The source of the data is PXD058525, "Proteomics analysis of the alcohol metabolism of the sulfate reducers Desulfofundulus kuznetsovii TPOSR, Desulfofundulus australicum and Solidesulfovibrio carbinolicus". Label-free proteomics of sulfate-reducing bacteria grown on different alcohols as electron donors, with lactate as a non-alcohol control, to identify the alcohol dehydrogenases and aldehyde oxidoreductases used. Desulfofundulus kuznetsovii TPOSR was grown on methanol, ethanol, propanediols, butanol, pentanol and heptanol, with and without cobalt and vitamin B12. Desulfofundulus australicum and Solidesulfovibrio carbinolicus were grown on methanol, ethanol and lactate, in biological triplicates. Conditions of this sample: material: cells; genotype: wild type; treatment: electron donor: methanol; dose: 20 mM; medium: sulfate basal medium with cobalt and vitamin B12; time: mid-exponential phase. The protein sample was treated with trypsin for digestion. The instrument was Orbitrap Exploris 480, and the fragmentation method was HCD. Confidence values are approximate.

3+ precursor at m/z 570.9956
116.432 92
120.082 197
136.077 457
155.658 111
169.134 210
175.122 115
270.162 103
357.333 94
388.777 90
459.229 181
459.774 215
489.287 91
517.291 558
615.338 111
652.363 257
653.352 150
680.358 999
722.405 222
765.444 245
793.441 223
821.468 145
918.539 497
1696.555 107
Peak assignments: {"immonium F": 120.082, "immonium Y": 136.077, "PVDF internal": 459.229, "y8^2": 459.774, "b5": 517.291, "a6": 652.363, "b6": 680.358, "y6": 722.405, "a7": 765.444, "b7": 793.441, "y7": 821.468, "y8": 918.539}
Leading candidate: RGVGFYLPVDFIISK
Chance of being right: 90%
Modified residues: none
Formula: C83H127N19O20
Error: +8.5 ppm
Share of listed intensity explained: 77%
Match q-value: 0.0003
Order taken from the database: R1-F5, D10-K15